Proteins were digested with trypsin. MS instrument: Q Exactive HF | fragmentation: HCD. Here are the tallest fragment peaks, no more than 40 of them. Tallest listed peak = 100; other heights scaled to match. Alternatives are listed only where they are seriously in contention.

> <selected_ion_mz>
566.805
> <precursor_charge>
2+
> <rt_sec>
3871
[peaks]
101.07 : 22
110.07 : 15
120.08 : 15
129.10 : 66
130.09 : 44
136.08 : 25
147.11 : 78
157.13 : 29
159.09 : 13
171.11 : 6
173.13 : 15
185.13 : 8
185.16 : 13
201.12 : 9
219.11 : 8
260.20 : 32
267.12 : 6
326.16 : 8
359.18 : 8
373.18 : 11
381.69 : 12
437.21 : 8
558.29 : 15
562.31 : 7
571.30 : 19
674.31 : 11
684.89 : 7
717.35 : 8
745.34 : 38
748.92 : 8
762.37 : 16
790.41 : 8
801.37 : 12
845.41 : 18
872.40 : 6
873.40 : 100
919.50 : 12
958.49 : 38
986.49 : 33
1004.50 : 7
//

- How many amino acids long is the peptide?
  Residue count: 9.

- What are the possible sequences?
  WRLDCAQLK
Reliability: 0.90
Close rivals: n/a

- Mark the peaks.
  {"y1": 147.11, "y2": 260.20, "y5": 562.31, "y7": 790.41, "b4": 571.30, "b5": 674.31, "b6": 745.34, "b6++": 373.18, "b7": 873.40, "b7++": 437.21, "b8": 986.49, "y1-H2O": 129.10, "y1-NH3": 130.09, "b2-NH3": 326.16, "a6": 717.35, "a7": 845.41, "a8": 958.49, "p-NH3++": 558.29, "imm Q": 101.07, "imm W": 159.09}